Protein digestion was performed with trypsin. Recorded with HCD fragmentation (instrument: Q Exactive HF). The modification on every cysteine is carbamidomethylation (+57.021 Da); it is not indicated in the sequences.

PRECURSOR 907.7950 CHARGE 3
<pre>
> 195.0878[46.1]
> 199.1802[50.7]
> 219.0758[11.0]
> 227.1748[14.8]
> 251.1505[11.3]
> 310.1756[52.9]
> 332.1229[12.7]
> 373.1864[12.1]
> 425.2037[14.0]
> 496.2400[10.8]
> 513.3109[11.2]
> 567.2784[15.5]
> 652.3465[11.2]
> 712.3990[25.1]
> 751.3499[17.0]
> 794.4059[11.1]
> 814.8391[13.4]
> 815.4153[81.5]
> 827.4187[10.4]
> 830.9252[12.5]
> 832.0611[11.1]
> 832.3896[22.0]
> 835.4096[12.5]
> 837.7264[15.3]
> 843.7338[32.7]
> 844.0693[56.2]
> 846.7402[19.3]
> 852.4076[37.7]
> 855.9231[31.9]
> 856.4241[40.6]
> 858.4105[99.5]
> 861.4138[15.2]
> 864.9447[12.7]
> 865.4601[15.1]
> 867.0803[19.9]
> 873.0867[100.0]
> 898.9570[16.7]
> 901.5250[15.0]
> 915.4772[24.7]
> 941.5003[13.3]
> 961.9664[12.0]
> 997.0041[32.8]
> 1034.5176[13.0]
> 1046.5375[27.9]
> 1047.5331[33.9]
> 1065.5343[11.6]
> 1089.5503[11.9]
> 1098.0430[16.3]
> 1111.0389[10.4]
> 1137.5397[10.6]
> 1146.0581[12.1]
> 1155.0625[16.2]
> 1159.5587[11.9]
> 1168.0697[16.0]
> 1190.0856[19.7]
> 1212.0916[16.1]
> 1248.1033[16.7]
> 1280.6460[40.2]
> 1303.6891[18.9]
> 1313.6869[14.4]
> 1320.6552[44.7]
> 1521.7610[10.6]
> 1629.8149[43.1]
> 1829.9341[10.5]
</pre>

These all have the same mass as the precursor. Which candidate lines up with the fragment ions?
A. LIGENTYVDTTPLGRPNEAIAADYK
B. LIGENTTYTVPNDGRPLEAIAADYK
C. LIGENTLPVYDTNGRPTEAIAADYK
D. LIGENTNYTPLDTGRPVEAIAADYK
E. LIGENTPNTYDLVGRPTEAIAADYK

Selected: B, LIGENTTYTVPNDGRPLEAIAADYK.

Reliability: very strong, 99%
Peaks accounted for:
199.1802 a2
227.1748 b2
310.1756 y2
425.2037 y3
496.2400 y4
567.2784 y5
652.3465 y12²⁺
815.4153 y15²⁺
855.9231 b16-H2O²⁺
856.4241 b16-NH3²⁺
864.9447 b16²⁺
915.4772 y17²⁺
997.0041 y18²⁺
1047.5331 y19²⁺
1089.5503 y20-NH3²⁺
1098.0430 y20²⁺
1146.0581 y21-H2O²⁺
1155.0625 y21²⁺
1248.1033 y23²⁺
1303.6891 y12
1629.8149 y15
1829.9341 y17